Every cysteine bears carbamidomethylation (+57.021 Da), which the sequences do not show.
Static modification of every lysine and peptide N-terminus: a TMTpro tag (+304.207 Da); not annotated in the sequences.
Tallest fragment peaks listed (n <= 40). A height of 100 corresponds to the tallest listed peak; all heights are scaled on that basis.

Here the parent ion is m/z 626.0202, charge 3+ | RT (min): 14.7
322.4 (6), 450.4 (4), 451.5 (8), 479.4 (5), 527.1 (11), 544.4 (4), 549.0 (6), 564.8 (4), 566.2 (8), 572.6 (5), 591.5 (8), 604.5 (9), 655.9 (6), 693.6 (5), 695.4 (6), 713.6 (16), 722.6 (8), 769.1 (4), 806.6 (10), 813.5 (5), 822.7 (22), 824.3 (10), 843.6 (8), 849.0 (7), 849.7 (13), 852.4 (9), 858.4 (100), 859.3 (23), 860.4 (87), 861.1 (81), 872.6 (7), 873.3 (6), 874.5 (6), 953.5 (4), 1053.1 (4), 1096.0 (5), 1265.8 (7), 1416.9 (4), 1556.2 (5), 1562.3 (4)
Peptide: GEKEEEDK
Estimated probability: 0.90
Modifications: only the fixed ones
Chemical formula: C62[13C]21H137N13[15N]6O28
Theoretical neutral mass: 1875.0407 Da
Error: -1.0 ppm
Bonds covered: 6 of 7
Order taken from the database: G1-E2
Ion assignments: y1 = 451.5; y2 = 566.2; y3 = 695.4; y4 = 824.3; y5 = 953.5; y6²⁺ = 693.6; b4²⁺ = 527.1; b5²⁺ = 591.5; b6²⁺ = 655.9; b7²⁺ = 713.6

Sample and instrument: The sample comes from Homo sapiens. Enzymatic digestion was performed using trypsin. Instrument = Orbitrap Eclipse; fragmentation = CID. Fragments were measured at unit resolution, so match them within 0.5 m/z.